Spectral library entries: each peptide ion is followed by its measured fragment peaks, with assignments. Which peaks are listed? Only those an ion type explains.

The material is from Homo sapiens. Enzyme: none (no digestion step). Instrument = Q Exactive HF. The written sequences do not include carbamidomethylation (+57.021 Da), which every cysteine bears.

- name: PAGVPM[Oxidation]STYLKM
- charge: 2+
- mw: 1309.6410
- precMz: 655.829
 m/z (Th)    Height Annotation
-----------------------------
 104.0535        22     imm M
 136.0761       193     imm Y
 141.1026       181        a2
 169.0974       211        b2
 226.1191       561        b3
 228.1350        22   int AGV
 261.1260        30    y2-NH3
 278.1539        95        y2
 297.1925       691        a4
 325.1873       385        b4
 332.1284        37 int PM[Oxidation]S
 391.2377        18        y3
 433.1760        26 int PM[Oxidation]ST
 554.3010        24        y4
 596.2397        48 int PM[Oxidation]STY
 638.3204        25    y5-NH3
 709.3229       123 int PM[Oxidation]STYL
 920.4153        92        b9
 922.4717       542  y8-CH4SO
 968.4567        27    y8-H2O
 986.4698      1000        y8
1005.5121        26       a10
1033.5018        75       b10
1078.5615        69 y10-CH4SO
1142.5599       192       y10
1149.5930        43 y11-CH4SO
1213.5923       112       y11
1310.6509       173         p
Conf.: 0.99

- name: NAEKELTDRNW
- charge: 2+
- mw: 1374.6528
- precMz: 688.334
 m/z (Th)    Height Annotation
-----------------------------
 102.0556        16     imm E
 158.0926        46        a2
 169.0608        12    b2-NH3
 186.0878        75        b2
 240.1346        35 int EK-H2O
 258.1452        12    int EK
 298.1037        12    b3-NH3
 315.1300        62        b3
 475.2423        42        y3
 529.2678        12    b9(2+)
 555.2448        12    b5-NH3
 572.2670        39        b5
 586.2886        19   b10(2+)
 586.7891        40 y9-H2O(2+)
 590.2684        27        y4
 679.3292        19 p-H2O(2+)
 691.3167        95        y5
 804.4005       169        y6
 915.4290        30    y7-H2O
 933.4431       256        y7
1061.5398       219        y8
1172.5720        12    y9-H2O
1190.5787       141        y9
1261.6172        30       y10
1375.6599      1000         p
Conf.: 0.99

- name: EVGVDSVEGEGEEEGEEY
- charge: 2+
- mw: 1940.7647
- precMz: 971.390
 m/z (Th)    Height Annotation
-----------------------------
 136.0760       241     imm Y
 159.0769        84 int EG-CO
 182.0815       344        y1
 187.0716       462    int EG
 201.1237        54        a2
 211.1081        43    b2-H2O
 229.1184        43        b2
 241.0824       167 int EE-H2O
 244.0934        43   int GEG
 259.0927       191    int EE
 272.1244        90   int GVD
 286.1405        60        b3
 293.1136      1000    y2-H2O
 298.1033       231 int EGE-H2O
 311.1239       167        y2
 316.1143       405   int EGE
 357.2133        37        a4
 359.1566        37  int GVDS
 367.1981       103    b4-H2O
 371.1929        84  int VGVD
 385.2090        65        b4
 422.1559        55    y3-H2O
 431.1783        44  int DSVE
 445.1571       180  int EGEE
 479.1772        56    y4-H2O
 482.2251       167    b5-H2O
 497.1853        36        y4
 500.2362        51        b5
 569.2559       151    b6-H2O
 587.2703       136        b6
 626.2311        78        y5
 658.3403        58        a7
 668.3229       111    b7-H2O
 686.3384       125        b7
 755.2704        55        y6
 797.3648        93    b8-H2O
 815.3787       187        b8
 854.3968        53    b9-H2O
 872.3951        65        b9
 983.4317        56   b10-H2O
1001.4416       175       b10
1058.4607        43       b11
1127.4012        65       y10
1169.4883        52   b12-H2O
1187.5038       140       b12
1256.4417        82       y11
1298.5450        57   b13-H2O
1316.5447       154       b13
1427.5853        56   b14-H2O
1502.6033        44       b15
Conf.: 0.99

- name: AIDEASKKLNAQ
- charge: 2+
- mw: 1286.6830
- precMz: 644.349
 m/z (Th)    Height Annotation
-----------------------------
 101.0718        34     imm Q
 129.0666        27    y1-H2O
 130.0505       138    y1-NH3
 147.0770       357        y1
 157.1341       545        a2
 185.1292       185        b2
 201.0881        33    y2-NH3
 216.1358        29    int SK
 217.0831        29 int DE-CO
 218.1140        79        y2
 229.1191        40    int ID
 245.0772        98    int DE
 300.1565       127        b3
 316.1149        66   int DEA
 401.2053        27        a4
 429.1987        68        b4
 485.7722        60 y9-H2O(2+)
 486.2558       115 y9-NH3(2+)
 500.2384        33        b5
 543.2834        27 y10-H2O(2+)
 543.7828        54 y10-NH3(2+)
 573.3362       102        y5
 635.3441        68 p-H2O(2+)
 701.4303        98        y6
 771.4420        42    y7-NH3
 788.4648       268        y7
 825.4592        30    b8-H2O
 842.4772        72    y8-NH3
 843.4683        47        b8
 859.5009       352        y8
 956.5494        48        b9
 988.5506       233        y9
1070.5900        66       b10
1085.5721        24   y10-H2O
1086.5533       103   y10-NH3
1103.5703      1000       y10
1141.6316        66       b11
1216.6603       134       y11
Conf.: 0.99

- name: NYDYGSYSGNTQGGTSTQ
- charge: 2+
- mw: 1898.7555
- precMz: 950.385
 m/z (Th)    Height Annotation
-----------------------------
 136.0759       167     imm Y
 147.0766      1000        y1
 216.0982        13    int NT
 230.1139       100    y2-H2O
 231.0979        27    y2-NH3
 233.0924        23 int SY-H2O
 248.1244       857        y2
 250.1189       487        a2
 251.1024        17    int SY
 261.0875       101    b2-NH3
 278.1138       701        b2
 279.0981        14    int YD
 317.1457       136    y3-H2O
 335.1565       190        y3
 344.1575        12   int NTQ
 375.1303        18    b3-H2O
 376.1152        84    b3-NH3
 393.1411       505        b3
 436.2039        27        y4
 475.2146        12    y5-H2O
 493.2255        16        y5
 528.2091        16        a4
 532.2364       148    y6-H2O
 550.2457       345        y6
 556.2035       105        b4
 585.2283        19        a5
 613.2241        32        b5
 660.2941        27    y7-H2O
 678.3053       208        y7
 682.2466       157    b6-H2O
 683.2296        79    b6-NH3
 700.2529       140        b6
 779.3539       146        y8
 835.3212        11        a7
 845.3091        47    b7-H2O
 846.3002       109    b7-NH3
 863.3202       118        b7
 989.3586        11    b9-H2O
1019.4338        28   y11-H2O
1020.4234        18   y11-NH3
1037.4460       272       y11
1200.5068        12       y12
1222.4700        16       b11
Conf.: 0.99